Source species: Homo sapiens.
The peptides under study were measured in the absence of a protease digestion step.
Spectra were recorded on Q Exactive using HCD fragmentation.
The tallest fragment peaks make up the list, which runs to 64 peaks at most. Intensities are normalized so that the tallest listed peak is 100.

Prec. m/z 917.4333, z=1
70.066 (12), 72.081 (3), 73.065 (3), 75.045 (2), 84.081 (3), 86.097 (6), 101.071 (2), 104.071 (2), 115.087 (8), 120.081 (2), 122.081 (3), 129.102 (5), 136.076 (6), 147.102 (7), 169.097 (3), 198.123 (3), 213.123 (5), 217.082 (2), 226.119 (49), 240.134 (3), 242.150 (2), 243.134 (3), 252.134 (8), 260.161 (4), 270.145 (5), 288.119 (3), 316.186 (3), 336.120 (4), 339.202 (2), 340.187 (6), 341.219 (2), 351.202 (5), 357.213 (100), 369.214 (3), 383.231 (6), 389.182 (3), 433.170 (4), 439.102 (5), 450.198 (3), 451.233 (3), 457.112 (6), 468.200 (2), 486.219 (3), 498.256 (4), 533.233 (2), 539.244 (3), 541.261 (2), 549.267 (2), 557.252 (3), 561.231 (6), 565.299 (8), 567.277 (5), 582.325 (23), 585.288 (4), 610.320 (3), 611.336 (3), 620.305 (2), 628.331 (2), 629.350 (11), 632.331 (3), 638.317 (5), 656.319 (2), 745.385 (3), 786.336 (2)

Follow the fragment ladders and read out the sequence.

The uncharged mass of the precursor at m/z 917.4333 (1+) is 916.426 Da.

y ions in order from the C-terminus, measured from water plus a proton (19.018):
y2 260.161: +241.143 = a gap that could be L/I + Q
y3 357.213: +97.052 = P
y5 582.325: +225.112 = a gap that could be P + Q
y6 745.385: +163.060 = Y
Intact peptide (MH+) less the final y ion: 172.05 = a gap that could be D + G

Stepping through the b ions from the N-terminus, beginning from a proton (1.007):
b(n) 336.120: +335.113 = a gap (residues unknown)
b(n) 433.170: +97.050 = P
b(n) 561.231: +128.061 = Q
b(n) 786.336: +225.105 = a gap that could be P + Q
From the last b ion to the whole peptide (MH+ - H2O): 113.09 = L/I

From b 786.336, y 260.161 and the neutral mass: 128.06 = Q

Result: <gap 172.05>YPQPQL, incomplete where a mass is shown. I and L are not distinguished.

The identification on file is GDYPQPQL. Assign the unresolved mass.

172.05 Da is GD, whose residues add up to 172.048.
The peptide's calculated mass is 916.429 Da.

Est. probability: 99%
Fragment matches:
260.161 → y2
357.213 → y3
582.325 → y5
745.385 → y6
336.120 → b3
433.170 → b4
561.231 → b5
786.336 → b7
242.150 → y2-H2O
339.202 → y3-H2O
565.299 → y5-NH3
533.233 → a5
198.123 → PQ-CO internal
226.119 → PQ internal
389.182 → YPQ internal
451.233 → PQPQ internal
70.066 → P immonium
86.097 → L/I immonium
101.071 → Q immonium
136.076 → Y immonium